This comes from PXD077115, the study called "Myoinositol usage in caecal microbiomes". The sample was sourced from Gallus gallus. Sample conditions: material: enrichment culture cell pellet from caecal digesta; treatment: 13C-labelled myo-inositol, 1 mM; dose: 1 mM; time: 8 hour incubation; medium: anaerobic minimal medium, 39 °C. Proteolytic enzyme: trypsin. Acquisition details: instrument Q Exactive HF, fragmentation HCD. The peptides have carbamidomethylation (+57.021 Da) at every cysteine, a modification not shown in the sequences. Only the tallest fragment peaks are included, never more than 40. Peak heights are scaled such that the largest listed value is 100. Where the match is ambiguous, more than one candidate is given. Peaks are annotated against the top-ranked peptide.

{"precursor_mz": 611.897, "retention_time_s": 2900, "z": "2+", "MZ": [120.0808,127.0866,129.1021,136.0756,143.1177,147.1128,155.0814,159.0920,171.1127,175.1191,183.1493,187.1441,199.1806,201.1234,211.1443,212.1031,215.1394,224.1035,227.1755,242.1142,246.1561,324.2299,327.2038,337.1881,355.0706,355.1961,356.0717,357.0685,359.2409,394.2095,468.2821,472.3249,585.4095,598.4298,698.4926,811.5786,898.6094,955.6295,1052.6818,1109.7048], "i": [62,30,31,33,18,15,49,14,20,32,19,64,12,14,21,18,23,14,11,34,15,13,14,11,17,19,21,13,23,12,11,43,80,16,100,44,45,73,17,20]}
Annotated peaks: 175.1191: y1, 246.1561: y2, 359.2409: y3, 472.3249: y4, 585.4095: y5, 698.4926: y6, 811.5786: y7, 898.6094: y8, 955.6295: y9, 1052.6818: y10, 1109.7048: y11, 171.1127: b2, 394.2095: b5-H2O, 143.1177: a2, 127.0866: int(GP-CO), 155.0814: int(GP), 199.1806: int(LL-CO), 201.1234: int(SL), 212.1031: int(GPG), 224.1035: int(PGS-H2O), 227.1755: int(LL), 242.1142: int(PGS), 355.1961: int(PGSL), 468.2821: int(PGSLL)
Peptide: LGPGSLLLLLAR
Reliability: 0.99
Modified residues: none; Formula: C57H103N15O14; Calculated mass: 1221.7809 Da; Matched intensity: 66%; Protein: Sepiapterin reductase (SPR, A0A8V0ZD26); Location: 38-49; Organism: Gallus gallus; Residues whose order the peaks leave open: none